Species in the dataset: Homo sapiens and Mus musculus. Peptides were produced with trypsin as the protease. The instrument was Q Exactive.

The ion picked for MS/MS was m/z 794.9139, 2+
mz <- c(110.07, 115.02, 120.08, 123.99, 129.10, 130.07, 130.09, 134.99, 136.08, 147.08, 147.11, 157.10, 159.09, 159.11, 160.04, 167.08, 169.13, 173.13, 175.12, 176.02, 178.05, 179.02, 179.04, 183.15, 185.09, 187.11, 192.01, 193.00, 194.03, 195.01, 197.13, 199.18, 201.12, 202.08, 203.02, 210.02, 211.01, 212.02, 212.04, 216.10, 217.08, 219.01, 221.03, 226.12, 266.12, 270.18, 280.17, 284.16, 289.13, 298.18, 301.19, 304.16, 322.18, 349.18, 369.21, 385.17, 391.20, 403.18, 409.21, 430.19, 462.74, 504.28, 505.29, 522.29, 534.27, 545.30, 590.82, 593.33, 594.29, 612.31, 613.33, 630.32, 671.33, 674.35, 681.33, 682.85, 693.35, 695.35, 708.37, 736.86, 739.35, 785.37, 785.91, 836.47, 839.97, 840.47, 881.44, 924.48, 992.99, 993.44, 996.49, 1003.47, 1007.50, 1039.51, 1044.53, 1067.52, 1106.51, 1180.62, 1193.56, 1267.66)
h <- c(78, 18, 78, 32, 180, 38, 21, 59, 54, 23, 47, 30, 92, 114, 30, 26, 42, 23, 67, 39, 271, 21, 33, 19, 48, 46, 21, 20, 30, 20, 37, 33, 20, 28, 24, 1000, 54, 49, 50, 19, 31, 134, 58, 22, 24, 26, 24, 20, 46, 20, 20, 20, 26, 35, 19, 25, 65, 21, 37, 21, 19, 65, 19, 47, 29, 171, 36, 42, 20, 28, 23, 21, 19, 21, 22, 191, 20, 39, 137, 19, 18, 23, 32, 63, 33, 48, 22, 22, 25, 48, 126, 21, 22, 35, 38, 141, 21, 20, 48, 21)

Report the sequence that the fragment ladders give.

The 2+ precursor at m/z 794.9139 corresponds to a neutral mass of 1587.813 Da.

y series | from C-terminus | start H2O + H+ (19.018):
y1 175.12: +156.10 = R
y3 349.18: +174.06 = maybe S + S
y5 545.30: +196.12 = a gap consistent with P + V
y6 708.37: +163.07 = Y
y7 836.47: +128.10 = K
y8 996.49: +160.02 = C(+57.02)
y9 1067.52: +71.03 = A
y10 1180.62: +113.10 = L/I
y11 1267.66: +87.04 = S
MH+ exceeds the last y ion by 321.16, corresponding to residues not identified by this step

b series (read from the N-terminus; start 1.007, a proton):
b ion 322.18: +321.17 = residues not identified by this step
b ion 409.21: +87.03 = S
b ion 522.29: +113.08 = L/I
b ion 593.33: +71.04 = A
b ion 881.44: +288.11 = a gap consistent with C(+57.02) + K

Reading, N- to C-terminus: <321.17>SLAC[Carbamidomethyl]KY<196.12><174.06>R (unresolved stretches are given as masses). Read L as L or I.

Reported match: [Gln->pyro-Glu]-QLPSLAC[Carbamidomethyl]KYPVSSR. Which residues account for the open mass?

[Gln->pyro-Glu]-QLP weighs 321.169, for the gap of 321.17.
PV weighs 196.121, for the gap of 196.12.
SS weighs 174.064, for the gap of 174.06.
The whole peptide comes to 1587.808 Da, against 1587.813 measured.

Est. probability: 99%
Peak labels:
m/z 136.08: immonium Y
m/z 175.12: y1
m/z 197.13: a2
m/z 280.17: int. LPS-H2O
m/z 284.16: int. PVS
m/z 298.18: int. LPS
m/z 304.16: b3-H2O
m/z 322.18: b3
m/z 349.18: y3
m/z 369.21: int. PSLA
m/z 391.20: b4-H2O
m/z 409.21: b4
m/z 504.28: b5-H2O
m/z 522.29: b5
m/z 534.27: y9 2+
m/z 545.30: y5
m/z 590.82: y10 2+
m/z 593.33: b6
m/z 612.31: b11-NH3 2+
m/z 674.35: y12-NH3 2+
m/z 682.85: y12 2+
m/z 708.37: y6
m/z 785.91: precursor-H2O 2+
m/z 836.47: y7
m/z 881.44: b8
m/z 996.49: y8
m/z 1044.53: b9
m/z 1067.52: y9
m/z 1180.62: y10
m/z 1267.66: y11